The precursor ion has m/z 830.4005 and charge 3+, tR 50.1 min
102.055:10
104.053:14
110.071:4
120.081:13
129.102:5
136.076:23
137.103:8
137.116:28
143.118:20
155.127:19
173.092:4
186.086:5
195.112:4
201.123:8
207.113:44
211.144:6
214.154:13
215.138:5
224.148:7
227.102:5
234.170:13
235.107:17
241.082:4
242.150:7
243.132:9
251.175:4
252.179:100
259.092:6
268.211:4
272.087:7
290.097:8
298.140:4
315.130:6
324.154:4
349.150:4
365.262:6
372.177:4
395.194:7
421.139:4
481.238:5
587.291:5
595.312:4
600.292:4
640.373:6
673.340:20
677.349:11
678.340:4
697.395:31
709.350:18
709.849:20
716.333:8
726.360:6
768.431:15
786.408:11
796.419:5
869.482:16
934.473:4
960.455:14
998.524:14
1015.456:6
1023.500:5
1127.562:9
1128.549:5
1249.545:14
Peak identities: 155.127 = y1, 252.179 = y2, 365.262 = y3, 640.373 = y6, 697.395 = y7, 768.431 = y8, 869.482 = y9, 998.524 = y10, 1127.562 = y11, 678.340 = y13++, 235.107 = b2, 587.291 = b5, 716.333 = b6, 960.455 = b8, 1249.545 = b11, 137.116 = y1-H2O, 234.170 = y2-H2O, 207.113 = a2, 173.092 = internal-TA, 201.123 = internal-SI, 211.144 = internal-IP, 215.138 = internal-EL-CO, 224.148 = internal-SK[Label:13C(6)15N(2)], 241.082 = internal-EE-H2O, 243.132 = internal-EL, 259.092 = internal-EE, 272.087 = internal-SSD-H2O, 290.097 = internal-SSD, 372.177 = internal-EEL, 421.139 = internal-MSSD, 102.055 = imm. E, 104.053 = imm. M, 120.081 = imm. F
Best candidate: SFSK[Label:13C(6)15N(2)]EELMSSDLEETAGSTSIPK[Label:13C(6)15N(2)] (confidence 99%)
Molecular formula: C92[13C]12H169N21[15N]4O42S
Monoisotopic mass: 2488.1862 Da
Intensity explained: 65%
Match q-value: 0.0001
Source protein: Nucleolar protein 56 (NOP56, O00567)
Protein positions: 511-533
Precursor neutral mass: 2488.180 Da

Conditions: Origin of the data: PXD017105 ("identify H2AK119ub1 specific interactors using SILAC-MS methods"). This one is from Homo sapiens. The sample: strain: HEK293T; material: nuclear extract pull-down; extract: mononucleosome pull-down, in-gel digest; bait: H2AK119ub1 mononucleosome and unmodified H2A mononucleosome mixed. The peptides result from digestion with trypsin. Fragmentation by HCD; spectra measured on Q Exactive.